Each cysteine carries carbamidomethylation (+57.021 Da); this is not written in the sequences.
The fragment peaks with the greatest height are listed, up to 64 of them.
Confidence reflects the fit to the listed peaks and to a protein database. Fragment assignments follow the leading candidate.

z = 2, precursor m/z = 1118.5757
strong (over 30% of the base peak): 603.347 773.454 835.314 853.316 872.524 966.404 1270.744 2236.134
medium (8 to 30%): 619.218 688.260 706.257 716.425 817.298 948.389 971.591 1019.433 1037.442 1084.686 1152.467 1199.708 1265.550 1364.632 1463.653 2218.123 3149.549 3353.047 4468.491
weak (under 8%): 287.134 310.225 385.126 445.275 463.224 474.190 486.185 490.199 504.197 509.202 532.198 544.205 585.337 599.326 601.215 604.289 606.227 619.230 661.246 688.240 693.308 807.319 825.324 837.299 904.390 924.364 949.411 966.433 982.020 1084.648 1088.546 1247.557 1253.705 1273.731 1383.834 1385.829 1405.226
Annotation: 445.275 = y(4), 603.347 = y(6), 716.425 = y(7), 773.454 = y(8), 872.524 = y(9), 971.591 = y(10), 1084.686 = y(11), 1199.708 = y(12), 1270.744 = y(13), 1383.834 = y(14), 982.020 = y(19) 2+, 504.197 = b(5), 619.218 = b(6), 706.257 = b(7), 853.316 = b(8), 966.404 = b(9), 1037.442 = b(10), 1152.467 = b(11), 1265.550 = b(12), 1364.632 = b(13), 585.337 = y(6)-H2O, 1253.705 = y(13)-NH3, 486.185 = b(5)-H2O, 601.215 = b(6)-H2O, 688.240 = b(7)-H2O, 835.314 = b(8)-H2O, 948.389 = b(9)-H2O, 1019.433 = b(10)-H2O, 1247.557 = b(12)-H2O, 825.324 = a(8), 2236.134 = prec, 287.134 = TGQ internal
Peptide candidates:
  SGETEDSFIADLVVGLGTGQIK, confident, 99%
Molecular formula: C97H158N24O36 | Theoretical neutral mass: 2235.1271 Da | Intensity explained: 80% | Bond coverage: 14 of 21 | Order not fixed by the main ion series: S1-E3, T4-E5, G17-T18, G19-K22

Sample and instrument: Sample: Adineta vaga. Conditions of this sample: material: whole animal soluble protein extract. The protease here was trypsin. Mass spectrometer used: timsTOF Pro.